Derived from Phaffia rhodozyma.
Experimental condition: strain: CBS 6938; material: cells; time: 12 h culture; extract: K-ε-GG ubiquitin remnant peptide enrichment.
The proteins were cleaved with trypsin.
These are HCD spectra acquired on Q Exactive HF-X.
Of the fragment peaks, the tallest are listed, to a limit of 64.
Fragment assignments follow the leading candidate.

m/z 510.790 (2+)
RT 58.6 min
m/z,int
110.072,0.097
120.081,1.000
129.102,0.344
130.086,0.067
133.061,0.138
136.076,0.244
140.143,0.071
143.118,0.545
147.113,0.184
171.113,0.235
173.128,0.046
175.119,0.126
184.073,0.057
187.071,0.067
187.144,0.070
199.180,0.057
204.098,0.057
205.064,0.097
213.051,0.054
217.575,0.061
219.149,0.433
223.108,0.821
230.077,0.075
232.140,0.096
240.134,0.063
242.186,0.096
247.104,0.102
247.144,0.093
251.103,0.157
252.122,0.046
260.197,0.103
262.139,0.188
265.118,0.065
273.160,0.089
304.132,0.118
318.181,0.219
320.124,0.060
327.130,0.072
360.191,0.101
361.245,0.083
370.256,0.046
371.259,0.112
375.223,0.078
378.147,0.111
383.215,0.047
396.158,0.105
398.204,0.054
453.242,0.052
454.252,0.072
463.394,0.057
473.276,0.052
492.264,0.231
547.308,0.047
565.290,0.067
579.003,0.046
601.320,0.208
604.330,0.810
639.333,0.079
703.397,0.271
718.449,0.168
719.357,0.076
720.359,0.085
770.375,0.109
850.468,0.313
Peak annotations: 120.081 (Imm-F) | 604.330 (y6) | 143.118 (a2) | 129.102 (y1-H2O) | 850.468 (y8) | 703.397 (y7) | 171.113 (b2) | 318.181 (b3) | 147.113 (y1) | 260.197 (y2) | 242.186 (y2-H2O) | 361.245 (y3) | 130.086 (y1-NH3) | 473.276 (y9-H2O++) | 547.308 (y5)
Peptide call: GIFVGGETIK
Probability: 0.99
Modified residues: none; Explained intensity: 44%; Bonds covered: 7 of 9; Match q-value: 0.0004; Source protein: Mitochondrial/chloroplast ribosomal protein L6 (A0A0F7SFN6); Protein's organism: Phaffia rhodozyma; Observed mass: 1019.565 Da; Residues whose order the peaks leave open: G1-I2, G6-E7